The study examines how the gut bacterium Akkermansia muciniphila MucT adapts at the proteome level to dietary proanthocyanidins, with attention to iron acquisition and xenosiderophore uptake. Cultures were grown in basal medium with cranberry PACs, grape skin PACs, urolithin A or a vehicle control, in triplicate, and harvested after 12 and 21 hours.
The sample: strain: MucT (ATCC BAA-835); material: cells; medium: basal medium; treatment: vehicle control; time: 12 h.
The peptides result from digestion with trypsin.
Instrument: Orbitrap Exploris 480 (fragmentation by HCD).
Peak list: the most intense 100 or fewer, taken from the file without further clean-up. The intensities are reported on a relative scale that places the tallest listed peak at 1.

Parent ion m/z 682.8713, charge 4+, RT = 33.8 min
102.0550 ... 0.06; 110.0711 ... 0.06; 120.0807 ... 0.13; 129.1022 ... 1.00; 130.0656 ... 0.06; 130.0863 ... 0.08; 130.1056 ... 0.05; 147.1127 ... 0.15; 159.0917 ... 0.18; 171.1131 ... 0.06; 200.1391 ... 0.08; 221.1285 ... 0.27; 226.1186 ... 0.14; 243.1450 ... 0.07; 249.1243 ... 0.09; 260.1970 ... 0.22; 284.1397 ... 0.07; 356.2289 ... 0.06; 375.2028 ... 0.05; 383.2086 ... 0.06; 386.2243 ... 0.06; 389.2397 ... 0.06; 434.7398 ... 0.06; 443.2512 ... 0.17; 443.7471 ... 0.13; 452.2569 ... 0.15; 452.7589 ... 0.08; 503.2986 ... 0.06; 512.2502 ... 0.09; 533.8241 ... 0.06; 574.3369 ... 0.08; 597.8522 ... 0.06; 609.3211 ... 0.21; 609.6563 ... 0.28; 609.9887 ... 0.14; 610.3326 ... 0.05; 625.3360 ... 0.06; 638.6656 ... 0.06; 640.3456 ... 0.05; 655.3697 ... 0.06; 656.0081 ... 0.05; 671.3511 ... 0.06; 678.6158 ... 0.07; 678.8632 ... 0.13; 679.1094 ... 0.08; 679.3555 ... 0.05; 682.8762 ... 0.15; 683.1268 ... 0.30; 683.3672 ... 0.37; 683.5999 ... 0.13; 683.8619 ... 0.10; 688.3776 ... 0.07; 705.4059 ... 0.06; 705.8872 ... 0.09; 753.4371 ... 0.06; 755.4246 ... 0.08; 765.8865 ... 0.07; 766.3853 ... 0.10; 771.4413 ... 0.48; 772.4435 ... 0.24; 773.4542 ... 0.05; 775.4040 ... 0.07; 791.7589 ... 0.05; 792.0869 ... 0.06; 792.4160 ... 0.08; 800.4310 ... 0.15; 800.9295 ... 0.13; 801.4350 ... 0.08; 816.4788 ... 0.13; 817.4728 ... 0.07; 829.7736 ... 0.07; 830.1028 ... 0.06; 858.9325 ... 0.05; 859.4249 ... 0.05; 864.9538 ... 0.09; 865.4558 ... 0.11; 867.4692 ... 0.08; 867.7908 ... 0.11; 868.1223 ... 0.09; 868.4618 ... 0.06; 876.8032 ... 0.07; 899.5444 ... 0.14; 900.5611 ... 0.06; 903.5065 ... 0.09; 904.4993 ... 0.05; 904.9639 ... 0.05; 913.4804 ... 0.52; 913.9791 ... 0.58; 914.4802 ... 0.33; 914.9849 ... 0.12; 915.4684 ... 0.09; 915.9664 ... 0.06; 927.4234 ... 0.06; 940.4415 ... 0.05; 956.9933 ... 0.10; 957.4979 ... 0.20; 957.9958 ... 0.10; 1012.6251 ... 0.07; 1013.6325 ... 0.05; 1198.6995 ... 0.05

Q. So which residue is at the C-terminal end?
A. K, that is, lysine.

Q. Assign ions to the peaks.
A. 129.1022 [y1-H2O], 913.9791 [y15++ 13C], 913.4804 [y15++], 771.4413 [y6], 914.4802 [y15++ 13C2], 609.6563 [y15+++ 13C], 772.4435 [y6 13C], 260.1970 [y2], 609.3211 [y15+++], 957.4979 [y16++ 13C], 159.0917 [imm. W], 443.2512 [b8-H2O++], 452.2569 [b8++], 147.1127 [y1], 800.4310 [y13++], 899.5444 [y7], 226.1186 [b2-NH3], 609.9887 [y15+++ 13C2], 800.9295 [y13++ 13C], 816.4788 [b7], 120.0807 [imm. F], 443.7471 [b8-NH3++], 678.8632 [prec-NH3++++ 13C], 914.9849 [y15++ 13C3], 865.4558 [y14++ 13C], 766.3853 [b14++ 13C], 956.9933 [y16++], 957.9958 [y16++ 13C2], 512.2502 [internal PWVE], 915.4684 [b16++], 903.5065 [b8], 864.9538 [y14++], 452.7589 [b8++ 13C], 867.4692 [y22+++], 574.3369 [b5], 130.0863 [y1-NH3], 792.4160 [y20+++ 13C2], 679.1094 [prec-NH3++++ 13C2], 801.4350 [y13++ 13C2], 678.6158 [prec-NH3++++], 1012.6251 [y8], 765.8865 [b14++], 243.1450 [b2], 284.1397 [internal PW], 688.3776 [b6], 915.9664 [b16++ 13C], 356.2289 [b3], 503.2986 [b4], 671.3511 [b6-NH3], 655.3697 [y10-NH3++], 383.2086 [internal PWV], 792.0869 [y20+++ 13C], 386.2243 [y6++], 389.2397 [y3], 753.4371 [y6-H2O], 102.0550 [imm. E], 625.3360 [internal PWVEL], 130.1056 [y1-H2O 13C], 791.7589 [y20+++], 1013.6325 [y8 13C], 375.2028 [internal NLF], 1198.6995 [y9], 904.9639 [y15-NH3++], 679.3555 [prec-NH3++++ 13C3], 858.9325 [b15++]

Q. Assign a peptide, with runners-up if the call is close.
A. KNLFANKSPEGSEQWLKPWVELK, probability 0.99

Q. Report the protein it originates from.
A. PUA domain containing protein (Amuc_1818, B2UN25), residues 32 to 54.

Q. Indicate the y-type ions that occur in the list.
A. y1, y2, y3, y6, y7, y8, y9, y13, y14, y15, y16, y20 and y22.

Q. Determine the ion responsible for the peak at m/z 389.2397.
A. The ion y3 accounts for m/z 389.2397: the last 3 residues (ELK), charge 1+.

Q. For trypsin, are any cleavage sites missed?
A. Yes; the enzyme missed 2, after K1 and K7.